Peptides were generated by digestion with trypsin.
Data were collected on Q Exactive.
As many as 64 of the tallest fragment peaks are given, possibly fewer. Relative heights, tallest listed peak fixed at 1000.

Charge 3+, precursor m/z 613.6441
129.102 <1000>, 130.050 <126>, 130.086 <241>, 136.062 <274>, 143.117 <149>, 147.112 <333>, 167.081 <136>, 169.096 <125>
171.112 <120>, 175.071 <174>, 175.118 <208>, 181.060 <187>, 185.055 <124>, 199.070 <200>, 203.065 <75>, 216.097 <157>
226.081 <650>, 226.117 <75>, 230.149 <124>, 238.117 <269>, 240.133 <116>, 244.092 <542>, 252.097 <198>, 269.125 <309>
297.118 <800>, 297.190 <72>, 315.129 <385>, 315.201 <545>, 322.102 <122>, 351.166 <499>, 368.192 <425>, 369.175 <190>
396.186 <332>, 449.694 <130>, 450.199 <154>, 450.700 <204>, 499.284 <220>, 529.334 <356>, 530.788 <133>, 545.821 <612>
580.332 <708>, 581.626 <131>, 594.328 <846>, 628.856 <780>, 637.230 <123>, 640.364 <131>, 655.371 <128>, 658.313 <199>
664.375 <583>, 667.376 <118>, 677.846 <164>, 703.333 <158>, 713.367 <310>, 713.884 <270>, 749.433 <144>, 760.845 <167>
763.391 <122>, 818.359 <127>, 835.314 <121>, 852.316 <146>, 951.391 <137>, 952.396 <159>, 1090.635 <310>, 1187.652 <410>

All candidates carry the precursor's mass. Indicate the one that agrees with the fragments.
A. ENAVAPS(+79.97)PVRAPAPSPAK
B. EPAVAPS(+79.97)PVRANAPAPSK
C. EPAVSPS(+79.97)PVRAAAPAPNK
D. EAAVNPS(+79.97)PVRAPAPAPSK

Result: A, ENAVAPS(+79.97)PVRAPAPSPAK.

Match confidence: almost certain, 99%
Fragment annotation: y1-H2O (129.102), y1-NH3 (130.086), internal AV-CO (143.117), y1 (147.112), internal AP (169.096), internal AV (171.112), a2 (216.097), b2-H2O (226.081), internal APA (240.133), b2 (244.092), b3-H2O (297.118), y3-H2O (297.190), b3 (315.129), y3 (315.201), b4-H2O (396.186), y5 (499.284), y11²⁺ (545.821), y12-H3PO4²⁺ (580.332), y13-H3PO4²⁺ (628.856), y14-H3PO4²⁺ (664.375), y7 (667.376), y13²⁺ (677.846), y14²⁺ (713.367), y16-H3PO4²⁺ (749.433), y11 (1090.635)